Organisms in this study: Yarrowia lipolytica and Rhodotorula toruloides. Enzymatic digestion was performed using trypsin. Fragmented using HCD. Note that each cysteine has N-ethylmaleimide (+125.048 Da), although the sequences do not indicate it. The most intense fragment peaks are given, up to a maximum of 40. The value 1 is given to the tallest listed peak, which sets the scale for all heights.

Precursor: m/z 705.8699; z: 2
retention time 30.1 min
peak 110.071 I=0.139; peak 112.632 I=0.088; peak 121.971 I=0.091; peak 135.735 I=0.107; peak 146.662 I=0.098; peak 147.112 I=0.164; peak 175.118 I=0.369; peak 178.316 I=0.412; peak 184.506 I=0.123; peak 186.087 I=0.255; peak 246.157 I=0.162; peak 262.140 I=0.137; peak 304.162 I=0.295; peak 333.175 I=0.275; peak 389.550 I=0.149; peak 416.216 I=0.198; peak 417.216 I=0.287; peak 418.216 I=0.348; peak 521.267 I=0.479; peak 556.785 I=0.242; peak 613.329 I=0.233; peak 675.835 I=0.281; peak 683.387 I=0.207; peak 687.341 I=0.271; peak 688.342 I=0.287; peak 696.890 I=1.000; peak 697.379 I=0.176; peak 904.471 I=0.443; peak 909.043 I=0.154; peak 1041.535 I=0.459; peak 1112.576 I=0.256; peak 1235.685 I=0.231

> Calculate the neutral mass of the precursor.
Evaluating 2 × (m/z − 1.00728) gives 1409.725 Da.

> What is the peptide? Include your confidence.
ANIAHGNSSILADK
How sure: high, 99%

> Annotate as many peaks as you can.
| m/z | ion |
|---|---|
| 110.071 | imm. H |
| 147.112 | y1 |
| 186.087 | b2 |
| 262.140 | y2 |
| 333.175 | y3 |
| 521.267 | y10²⁺ |
| 556.785 | y11²⁺ |
| 613.329 | y12²⁺ |
| 904.471 | y9 |
| 1041.535 | y10 |
| 1112.576 | y11 |